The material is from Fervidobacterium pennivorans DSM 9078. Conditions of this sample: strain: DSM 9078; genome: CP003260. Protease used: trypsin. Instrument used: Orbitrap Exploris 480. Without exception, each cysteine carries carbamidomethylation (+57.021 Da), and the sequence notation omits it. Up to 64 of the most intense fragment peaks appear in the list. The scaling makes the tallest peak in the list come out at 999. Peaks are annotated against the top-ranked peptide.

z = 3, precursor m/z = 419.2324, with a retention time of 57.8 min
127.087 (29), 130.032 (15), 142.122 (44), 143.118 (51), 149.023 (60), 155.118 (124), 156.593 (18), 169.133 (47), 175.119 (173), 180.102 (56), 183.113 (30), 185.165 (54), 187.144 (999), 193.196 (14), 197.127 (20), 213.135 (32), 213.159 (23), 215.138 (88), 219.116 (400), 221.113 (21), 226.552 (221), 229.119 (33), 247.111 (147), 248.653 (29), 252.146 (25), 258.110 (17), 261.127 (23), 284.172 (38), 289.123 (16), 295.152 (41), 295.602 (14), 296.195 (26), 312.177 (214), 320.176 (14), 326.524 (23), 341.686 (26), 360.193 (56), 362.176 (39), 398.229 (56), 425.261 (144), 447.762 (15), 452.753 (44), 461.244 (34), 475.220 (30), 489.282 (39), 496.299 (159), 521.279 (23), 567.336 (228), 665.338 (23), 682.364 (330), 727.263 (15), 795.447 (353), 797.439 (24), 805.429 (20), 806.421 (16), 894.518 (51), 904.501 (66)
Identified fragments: {"175.119": "y1", "312.177": "y2", "156.593": "y2^2", "425.261": "y3", "213.135": "y3^2", "496.299": "y4", "248.653": "y4^2", "567.336": "y5", "284.172": "y5^2", "682.364": "y6", "341.686": "y6^2", "795.447": "y7", "398.229": "y7^2", "894.518": "y8", "447.762": "y8^2", "521.279": "y9^2", "215.138": "b2", "362.176": "b3", "461.244": "b4", "295.152": "y2-NH3", "665.338": "y6-NH3", "489.282": "y9-CH4SO^2", "197.127": "b2-H2O", "187.144": "a2", "185.165": "VL-CO internal", "213.159": "VL internal", "219.116": "M(+15.99)V-CO internal", "229.119": "LD internal", "247.111": "M(+15.99)V internal", "258.110": "DAA internal", "261.127": "IM(+15.99) internal", "360.193": "IM(+15.99)V internal", "475.220": "M(+15.99)VLD internal"}
ID: TIM(+15.99)VLDAAIHR
Chance of being right: 99%
Calculated monoisotopic mass: 1254.6754 Da; Share of listed intensity explained: 80%; From protein: Flagellin (Ferpe_1849, H9UEF6); Precursor neutral mass: 1254.675 Da